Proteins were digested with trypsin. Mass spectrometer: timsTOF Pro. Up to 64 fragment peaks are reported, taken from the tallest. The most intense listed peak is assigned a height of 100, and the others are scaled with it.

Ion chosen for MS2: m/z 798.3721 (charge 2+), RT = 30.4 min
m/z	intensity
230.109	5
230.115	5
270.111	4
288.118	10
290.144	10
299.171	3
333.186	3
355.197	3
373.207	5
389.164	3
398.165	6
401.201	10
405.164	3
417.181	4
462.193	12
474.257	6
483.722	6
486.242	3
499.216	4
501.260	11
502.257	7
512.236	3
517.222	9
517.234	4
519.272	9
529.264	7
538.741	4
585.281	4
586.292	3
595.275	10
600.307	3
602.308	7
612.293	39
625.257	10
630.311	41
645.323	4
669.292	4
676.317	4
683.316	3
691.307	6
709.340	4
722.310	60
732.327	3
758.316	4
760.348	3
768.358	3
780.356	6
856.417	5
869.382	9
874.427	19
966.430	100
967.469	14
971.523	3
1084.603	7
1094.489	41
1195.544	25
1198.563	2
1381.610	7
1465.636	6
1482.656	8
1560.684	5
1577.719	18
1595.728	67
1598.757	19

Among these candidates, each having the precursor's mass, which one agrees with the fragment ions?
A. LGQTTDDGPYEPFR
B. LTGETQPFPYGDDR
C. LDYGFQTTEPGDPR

Selected: B, LTGETQPFPYGDDR. The b and y ion matches total 3 for A, 16 for B and 1 for C.

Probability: 99%
Peak labels:
966.430,y8
1595.728,p
722.310,y6
630.311,b6
1094.489,y9
612.293,b6-H2O
1195.544,y10
874.427,b8
462.193,y4
401.201,b4
290.144,y2
625.257,y5
288.118,int. TGE
869.382,y7
1482.656,y13
1381.610,y12
502.257,b5
483.722,y8^2
474.257,a5
691.307,y12^2
1465.636,y13-NH3
373.207,a4
856.417,b8-H2O
230.115,int. TQ
538.741,y9-H2O^2
270.111,int. TGE-H2O
709.340,b7-H2O
389.164,int. TGET